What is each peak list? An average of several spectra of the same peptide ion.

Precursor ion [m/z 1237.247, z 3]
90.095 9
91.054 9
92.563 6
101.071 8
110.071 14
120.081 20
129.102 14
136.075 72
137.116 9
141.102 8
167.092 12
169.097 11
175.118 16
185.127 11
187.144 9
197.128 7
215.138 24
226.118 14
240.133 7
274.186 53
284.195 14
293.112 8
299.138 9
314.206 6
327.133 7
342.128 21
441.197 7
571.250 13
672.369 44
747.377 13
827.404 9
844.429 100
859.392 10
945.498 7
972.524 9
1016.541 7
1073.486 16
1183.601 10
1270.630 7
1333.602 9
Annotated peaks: 175.118 (y1 +R); 274.186 (y2 +V); 747.377 (y6); 844.429 (y7 +P); 972.524 (y8 +K); 827.404 (y7-NH3); 197.128 (a2); 293.112 (int(YE)); 299.138 (int(YY-CO)); 327.133 (int(YY)); 342.128 (int(PDE)); 441.197 (int(PDEV)); 571.250 (int(PPFND)); 101.071 (Q immonium); 110.071 (H immonium); 120.081 (F immonium); 136.075 (Y immonium)
Candidate peptides:
#1 E[-18.0106]IPDEVHVDPYLC[+57.0215]TYYYEINNQKPPFNDVR | low

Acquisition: Sample origin: Escherichia coli. Fragmented using HCD.